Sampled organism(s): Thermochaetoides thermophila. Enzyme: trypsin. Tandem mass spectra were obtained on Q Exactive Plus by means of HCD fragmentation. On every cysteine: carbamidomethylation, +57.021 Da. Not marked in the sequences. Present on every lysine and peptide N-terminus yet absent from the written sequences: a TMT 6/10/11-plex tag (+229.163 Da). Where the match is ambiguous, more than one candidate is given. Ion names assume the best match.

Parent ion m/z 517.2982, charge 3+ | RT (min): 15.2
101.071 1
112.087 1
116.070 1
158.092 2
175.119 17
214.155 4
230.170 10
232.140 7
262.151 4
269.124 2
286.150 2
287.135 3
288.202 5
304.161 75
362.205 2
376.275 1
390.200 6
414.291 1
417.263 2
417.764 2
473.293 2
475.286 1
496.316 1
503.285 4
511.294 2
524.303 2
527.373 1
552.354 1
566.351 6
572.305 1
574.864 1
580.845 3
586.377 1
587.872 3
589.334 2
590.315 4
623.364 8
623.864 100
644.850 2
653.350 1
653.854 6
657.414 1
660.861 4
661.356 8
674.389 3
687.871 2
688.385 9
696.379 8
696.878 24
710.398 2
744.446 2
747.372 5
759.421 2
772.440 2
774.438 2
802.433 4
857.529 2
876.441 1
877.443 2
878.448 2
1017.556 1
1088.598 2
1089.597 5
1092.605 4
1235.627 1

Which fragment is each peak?
b7++ 623.864
y2+ 304.161
y1+ 175.119
tag ion 230.170
b8++ 688.385
b4+ 661.356
b1+ 390.200
b6++ 566.351
b2+ 503.285
b3+ 590.315
y2-NH3+ 287.135
y8++ 580.845
y2-H2O+ 286.150
y7++ 524.303
p-H2O+++ 511.294
b5+ 774.438
y1-NH3+ 158.092
a1+ 362.205
int. KD 473.293
y4-NH3+ 759.421
Imm-R-NH3 112.087
int. AIKD 657.414
b3-H2O+ 572.305
a2+ 475.286
int. IKD 586.377

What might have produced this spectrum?
CLSAIKDER
Reliability: 0.99
Alternatives: -